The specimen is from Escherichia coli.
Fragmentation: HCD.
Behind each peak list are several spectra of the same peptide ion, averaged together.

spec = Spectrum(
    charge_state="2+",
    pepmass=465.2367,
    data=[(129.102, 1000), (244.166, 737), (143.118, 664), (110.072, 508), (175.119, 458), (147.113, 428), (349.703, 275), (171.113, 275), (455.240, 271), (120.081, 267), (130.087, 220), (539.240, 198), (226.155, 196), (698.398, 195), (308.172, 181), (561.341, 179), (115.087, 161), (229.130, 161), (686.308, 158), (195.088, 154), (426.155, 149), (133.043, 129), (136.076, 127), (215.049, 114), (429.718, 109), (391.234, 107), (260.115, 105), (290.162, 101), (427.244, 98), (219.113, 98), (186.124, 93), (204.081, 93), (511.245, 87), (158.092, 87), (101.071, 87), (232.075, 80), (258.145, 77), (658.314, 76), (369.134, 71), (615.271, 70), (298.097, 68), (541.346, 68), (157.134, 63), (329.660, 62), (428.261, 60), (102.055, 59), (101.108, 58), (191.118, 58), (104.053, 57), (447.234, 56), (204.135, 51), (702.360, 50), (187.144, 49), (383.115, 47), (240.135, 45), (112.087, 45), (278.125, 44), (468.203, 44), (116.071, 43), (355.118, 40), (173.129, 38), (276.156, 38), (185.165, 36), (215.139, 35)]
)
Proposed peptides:
1. AC(cam)HGLFPK (99%)
Modified residues: carbamidomethylation on C2
Chemical formula: C42H64N12O10S
Share of listed intensity explained: 59%
Protein: Uncharacterized protein YbjX (ybjX, P75829)
Order not shown by the fragments: none
Explained peaks: y1-H2O = 129.102; y2 = 244.166; imm. H = 110.072; y1 = 147.113; y6(2+) = 349.703; internal-HGLF = 455.240; imm. F = 120.081; y1-NH3 = 130.087; b5 = 539.240; y2-H2O = 226.155; y6 = 698.398; internal-HGL = 308.172; y5 = 561.341; b6 = 686.308; b4 = 426.155; imm. C(cam) = 133.043; y7(2+) = 429.718; y3 = 391.234; a2 = 204.081; a5 = 511.245; b2 = 232.075; a6 = 658.314; b3 = 369.134; imm. K = 101.108; internal-C(cam)HGL = 468.203; internal-C(cam)HG = 355.118